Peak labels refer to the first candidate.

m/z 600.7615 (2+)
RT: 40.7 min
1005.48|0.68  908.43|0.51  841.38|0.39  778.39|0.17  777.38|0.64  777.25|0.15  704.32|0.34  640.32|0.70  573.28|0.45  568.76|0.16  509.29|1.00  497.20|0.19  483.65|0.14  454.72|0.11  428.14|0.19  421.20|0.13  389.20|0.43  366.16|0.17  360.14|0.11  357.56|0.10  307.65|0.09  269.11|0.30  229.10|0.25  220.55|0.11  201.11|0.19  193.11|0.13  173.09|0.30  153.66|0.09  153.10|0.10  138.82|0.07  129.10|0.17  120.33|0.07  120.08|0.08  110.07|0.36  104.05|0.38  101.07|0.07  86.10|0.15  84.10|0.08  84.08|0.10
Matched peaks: 104.05 [M immonium], 110.07 [H immonium], 173.09 [y2], 201.11 [a2], 229.10 [b2], 360.14 [b3], 366.16 [PMH internal], 389.20 [y7-CH4SO^2+], 421.20 [y7^2+], 497.20 [b4], 509.29 [y5-CH4SO], 568.76 [parent-CH4SO^2+], 573.28 [y5], 640.32 [y6-CH4SO], 704.32 [y6], 841.38 [y7], 908.43 [y8-CH4SO], 1005.48 [y9-CH4SO]
Leading candidate: MPMHMPRM[+15.9949]PG
Reliability: 98%
Monoisotopic mass: 1199.5072 Da | Precursor mass error: +1.0 ppm | Bonds covered: 5 of 9 | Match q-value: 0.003 | Protein's organism: Homo sapiens

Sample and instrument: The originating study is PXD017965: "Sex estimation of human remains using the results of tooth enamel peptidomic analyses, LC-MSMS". The sample originates from Homo sapiens. Recorded for this sample: material: tooth enamel (archaeological remains). No protease digestion was performed before the peptides were measured. Instrument of acquisition: Q Exactive.